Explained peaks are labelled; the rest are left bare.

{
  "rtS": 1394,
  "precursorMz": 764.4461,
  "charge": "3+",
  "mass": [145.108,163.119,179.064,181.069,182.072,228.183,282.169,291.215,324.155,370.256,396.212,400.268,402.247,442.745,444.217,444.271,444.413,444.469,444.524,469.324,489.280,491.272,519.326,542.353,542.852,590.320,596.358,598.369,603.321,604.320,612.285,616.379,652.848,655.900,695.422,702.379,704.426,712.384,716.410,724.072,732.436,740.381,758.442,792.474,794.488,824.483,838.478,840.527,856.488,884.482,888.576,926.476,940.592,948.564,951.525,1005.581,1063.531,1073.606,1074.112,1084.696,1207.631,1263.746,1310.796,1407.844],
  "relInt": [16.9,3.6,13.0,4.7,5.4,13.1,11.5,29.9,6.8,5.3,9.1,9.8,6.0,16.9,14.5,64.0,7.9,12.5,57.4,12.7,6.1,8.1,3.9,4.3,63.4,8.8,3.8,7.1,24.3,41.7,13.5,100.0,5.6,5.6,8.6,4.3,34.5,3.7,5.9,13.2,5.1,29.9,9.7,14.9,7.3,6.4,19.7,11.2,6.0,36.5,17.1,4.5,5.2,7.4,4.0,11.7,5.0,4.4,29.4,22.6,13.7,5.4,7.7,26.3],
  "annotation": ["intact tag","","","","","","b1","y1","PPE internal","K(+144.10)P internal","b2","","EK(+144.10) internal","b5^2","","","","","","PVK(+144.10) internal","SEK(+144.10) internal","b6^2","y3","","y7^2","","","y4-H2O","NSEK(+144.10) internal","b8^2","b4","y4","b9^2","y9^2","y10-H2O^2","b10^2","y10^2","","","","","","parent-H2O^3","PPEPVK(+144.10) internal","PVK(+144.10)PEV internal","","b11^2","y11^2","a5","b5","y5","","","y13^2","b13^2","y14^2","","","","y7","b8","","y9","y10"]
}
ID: (+144.10)-HNSEK(+144.10)PPEPVK(+144.10)PEVK(+144.10)
How sure: 99%
Next best: none close
Mass error: +1.4 ppm
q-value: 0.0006
Source protein: Cysteine and histidine-rich domain-containing protein 1 (CHORDC1, Q9UHD1)
Position in protein: 64-78
Neutral mass: 2290.316 Da

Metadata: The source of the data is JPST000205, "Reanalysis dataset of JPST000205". The sample under study is from Homo sapiens. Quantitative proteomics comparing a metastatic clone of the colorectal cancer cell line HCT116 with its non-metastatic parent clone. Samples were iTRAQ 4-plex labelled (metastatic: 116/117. Digestion enzyme: trypsin. What were the spectra measured on? LTQ Orbitrap Velos.